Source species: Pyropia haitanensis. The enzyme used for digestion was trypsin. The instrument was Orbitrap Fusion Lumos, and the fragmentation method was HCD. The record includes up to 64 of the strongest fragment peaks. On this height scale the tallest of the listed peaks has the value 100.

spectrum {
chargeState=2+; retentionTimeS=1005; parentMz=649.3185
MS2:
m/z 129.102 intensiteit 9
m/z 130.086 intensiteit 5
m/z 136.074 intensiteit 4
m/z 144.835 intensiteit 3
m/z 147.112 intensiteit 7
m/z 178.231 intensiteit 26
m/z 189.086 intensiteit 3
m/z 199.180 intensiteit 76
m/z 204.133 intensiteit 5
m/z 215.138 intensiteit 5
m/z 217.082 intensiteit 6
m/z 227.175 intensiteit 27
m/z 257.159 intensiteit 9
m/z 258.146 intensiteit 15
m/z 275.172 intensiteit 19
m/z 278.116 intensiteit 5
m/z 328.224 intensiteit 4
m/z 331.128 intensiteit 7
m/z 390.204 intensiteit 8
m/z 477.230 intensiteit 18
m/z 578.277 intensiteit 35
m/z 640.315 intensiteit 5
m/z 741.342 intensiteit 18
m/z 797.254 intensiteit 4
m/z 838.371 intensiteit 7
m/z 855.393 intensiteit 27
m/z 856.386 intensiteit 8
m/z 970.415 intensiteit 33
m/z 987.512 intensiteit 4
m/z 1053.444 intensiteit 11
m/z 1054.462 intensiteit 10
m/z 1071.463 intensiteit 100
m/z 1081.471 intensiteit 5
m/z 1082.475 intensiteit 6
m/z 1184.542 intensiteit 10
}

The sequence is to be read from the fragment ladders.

From precursor m/z 649.3185 and charge 2+, the neutral mass comes to 1296.622 Da.

y series read C-terminus first; origin at water plus a proton (19.018):
y1 147.112: +128.094 = K
y2 275.172: +128.060 = Q
y3 390.204: +115.032 = D
y4 477.230: +87.026 = S
y5 578.277: +101.047 = T
y6 741.342: +163.065 = Y
y7 855.393: +114.051 = N
y8 970.415: +115.022 = D
y9 1071.463: +101.048 = T
y10 1184.542: +113.079 = L/I
Difference between MH+ and the last y ion: 113.09 = L/I

The b series goes from the N-terminus, and its starting value is a proton (1.007):
b2 227.175: +226.168 = tentatively L/I + L/I
b3 328.224: +101.049 = T

The matching sequence is LLTDNYTSDQK, which has a calculated mass of 1296.620 Da. The steps do not tell L from I, so the letters chosen there are not shown by the ladders.

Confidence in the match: 99%
Annotation: y1+ +K (147.112); y2+ +Q (275.172); y3+ +D (390.204); y4+ +S (477.230); y5+ +T (578.277); y6+ +Y (741.342); y7+ +N (855.393); y8+ +D (970.415); y9+ +T (1071.463); y10+ +L (1184.542); b2+ +LL (227.175); b3+ +T (328.224); y1-H2O+ (129.102); y1-NH3+ (130.086); y2-H2O+ (257.159); y2-NH3+ (258.146); y7-NH3+ (838.371); y9-H2O+ (1053.444); a2+ (199.180); prec-H2O++ (640.315); int TS (189.086); int LT (215.138); int TD (217.082); int NY (278.116); int TDN (331.128); imm Y (136.074)